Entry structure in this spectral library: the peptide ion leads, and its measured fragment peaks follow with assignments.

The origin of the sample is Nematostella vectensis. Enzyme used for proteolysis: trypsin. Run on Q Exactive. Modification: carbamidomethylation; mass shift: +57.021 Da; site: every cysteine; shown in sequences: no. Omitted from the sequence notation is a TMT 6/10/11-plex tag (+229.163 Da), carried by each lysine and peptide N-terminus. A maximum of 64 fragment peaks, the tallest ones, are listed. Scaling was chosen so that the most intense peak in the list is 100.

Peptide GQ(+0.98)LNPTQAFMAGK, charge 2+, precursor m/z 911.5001
	230.169/100 (whole tag)
	643.359/83 (b4)
	1179.635/54 (y9)
	416.233/49 (b2)
	1664.857/41
	376.274/36 (y1)
	433.296/35 (y2)
	529.317/34 (b3)
	504.332/34 (y3)
	782.440/30 (y5)
	635.372/27 (y4)
	140.047/24
	853.477/24 (y6)
	1040.553/20 (b8)
	615.363/20 (a4)
	388.238/18 (a2)
	176.159/17
	501.321/17 (a3)
	969.516/17 (b7)
	110.071/16
	1187.622/16 (b9)
	1803.972/15
	248.180/15
	188.159/14
	981.537/13 (y7)
	1293.677/13 (y10)
	1663.863/13
	120.080/12 (F immonium)
	1318.662/11 (b10)
	287.191/11 (b1)
	175.118/11
	136.075/10
	841.460/10 (b6)
	138.054/9
	1646.846/7
	158.136/7
	1389.695/7 (b11)
	266.078/7
	307.104/6
	879.481/6
	1022.505/6
	1592.817/6
	1406.760/6 (y11)
	476.306/6
	1082.582/6 (y8)
	325.115/5
	168.065/5
	858.483/5
	101.071/5 (Q immonium)
	884.572/5
	941.521/5 (a7)
	889.805/5
	398.203/5 (int. PTQA)
	740.413/5 (b5)
	598.336/5
	813.464/5 (a6)
	964.508/5 (y7-NH3)
	890.136/4
	164.047/4
	133.043/4
	327.166/4 (int. PTQ)
	889.484/4
	186.076/4
	473.328/4
Reliability: confident

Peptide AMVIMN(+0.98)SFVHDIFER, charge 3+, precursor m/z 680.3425
	816.389/100 (y6)
	531.309/89 (b3)
	120.079/87 (F immonium)
	110.070/84 (H immonium)
	644.392/71 (b4)
	432.242/49 (b2)
	104.052/48 (M immonium)
	564.306/47 (y4)
	175.117/42 (y1)
	253.090/23 (int. HD)
	915.456/22 (y7)
	890.456/21 (b6)
	775.431/21 (b5)
	977.487/21 (b7)
	473.323/18
	230.167/17 (whole tag)
	959.480/16 (b7-H2O)
	503.315/15 (a3)
	1264.577/15 (y10)
	301.203/15 (b1)
	1149.554/13 (y9)
	451.224/11 (y3)
	828.456/11
	1062.523/9 (y8)
	1124.556/8 (b8)
	207.110/7 (int. SF-CO)
	237.131/7 (int. VH)
	366.172/7 (int. HDI)
	316.092/6 (int. MN(+0.98)S-H2O)
	1395.615/6 (y11)
	434.198/6 (y3-NH3)
	175.069/6 (int. N(+0.98)S-CO)
	247.071/5 (int. MN(+0.98))
	235.105/5 (int. SF)
	219.146/5
	352.157/5 (int. VHD)
	614.362/5
	166.058/5
	158.090/5 (y1-NH3)
	287.131/5 (y2-NH3)
	1096.559/4 (a8)
	376.271/4
	332.120/4
	799.359/4 (y6-NH3)
	1106.542/4 (b8-H2O)
	404.248/4 (a2)
	277.115/4 (int. FE)
	203.064/4 (int. N(+0.98)S)
	304.158/4 (y2)
	616.399/4 (a4)
	1223.620/4 (b9)
	112.086/4 (R-NH3 immonium)
	273.209/4 (a1)
	269.121/4
	1475.700/4 (b11)
	348.162/4
	136.074/4
	949.493/3 (a7)
	334.102/3 (int. MN(+0.98)S)
	181.106/3
	116.069/3
	229.115/3 (int. DI)
	215.100/3
	513.239/3 (int. HDIF)
Reliability: confident

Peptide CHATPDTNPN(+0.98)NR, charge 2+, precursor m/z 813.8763
	716.329/100 (y6)
	175.118/88 (y1)
	230.169/70 (whole tag)
	390.200/70 (b1)
	289.161/65 (y2)
	928.408/55 (y8)
	699.342/54 (b4)
	598.295/50 (b3)
	527.258/46 (b2)
	911.423/44 (b6)
	362.205/35 (a1)
	1468.613/34
	1100.492/29 (y10)
	176.159/26
	1237.552/26 (y11)
	1029.453/25 (y9)
	1608.733/22
	501.240/21 (y4)
	484.214/21 (y4-NH3)
	499.263/18 (a2)
	158.136/17
	1126.510/17 (b8)
	272.134/16 (y2-NH3)
	140.047/15
	791.861/15
	1452.617/14
	655.311/14
	570.301/13 (a3)
	1338.586/13 (b10)
	1397.584/11
	110.071/11 (H immonium)
	671.348/10 (a4)
	188.159/10
	768.367/10
	209.103/10 (int. HA)
	1451.585/9
	985.426/8
	681.331/8 (b4-H2O)
	615.281/8 (y5)
	212.102/7 (int. NP)
	436.249/7
	158.092/7 (y1-NH3)
	112.087/7 (R-NH3 immonium)
	542.214/7
	554.755/5 (b8-H2O(2+))
	754.294/5
	327.128/5 (int. NPN(+0.98))
	563.758/5 (b8(2+))
	672.302/5
	831.358/5 (y7)
	1424.584/5
	204.086/4
	441.207/4
	1082.480/4 (y10-H2O)
	1342.571/4
	466.203/4
	619.280/4 (y11(2+))
	1098.513/4 (a8)
	1175.858/4
	299.190/4
	116.070/4
	387.161/4 (y3-NH3)
	310.149/4 (int. HAT)
	113.071/4
Reliability: confident